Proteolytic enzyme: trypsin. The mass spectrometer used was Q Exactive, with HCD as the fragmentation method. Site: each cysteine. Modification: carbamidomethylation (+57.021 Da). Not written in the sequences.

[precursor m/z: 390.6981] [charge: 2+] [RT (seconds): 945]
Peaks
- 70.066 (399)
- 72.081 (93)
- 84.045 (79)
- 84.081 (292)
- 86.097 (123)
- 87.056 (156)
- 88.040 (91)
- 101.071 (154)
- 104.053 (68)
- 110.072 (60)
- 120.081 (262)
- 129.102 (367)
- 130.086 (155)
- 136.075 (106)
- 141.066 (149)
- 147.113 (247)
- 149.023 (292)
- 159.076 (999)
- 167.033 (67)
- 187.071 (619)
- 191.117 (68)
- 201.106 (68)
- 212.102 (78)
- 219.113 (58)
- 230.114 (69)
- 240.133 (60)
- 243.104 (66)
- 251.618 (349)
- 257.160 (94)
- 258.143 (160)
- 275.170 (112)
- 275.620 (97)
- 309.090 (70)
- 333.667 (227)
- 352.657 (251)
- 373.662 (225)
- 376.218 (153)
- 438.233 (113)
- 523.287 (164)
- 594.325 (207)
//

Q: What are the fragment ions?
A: 159.076 a2; 187.071 b2; 129.102 y1-H2O; 84.081 imm K-NH3; 120.081 imm F; 147.113 y1; 594.325 y5; 523.287 y4; 258.143 y2-NH3; 130.086 y1-NH3; 101.071 imm Q; 376.218 y3; 275.170 y2; 257.160 y2-H2O; 88.040 a1; 84.045 imm Q-NH3; 230.114 a3; 191.117 internal AF-CO; 219.113 internal AF

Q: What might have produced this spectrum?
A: DAAFTQK (firm)

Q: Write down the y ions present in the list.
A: y1, y2, y3, y4 and y5.

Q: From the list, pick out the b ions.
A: b2.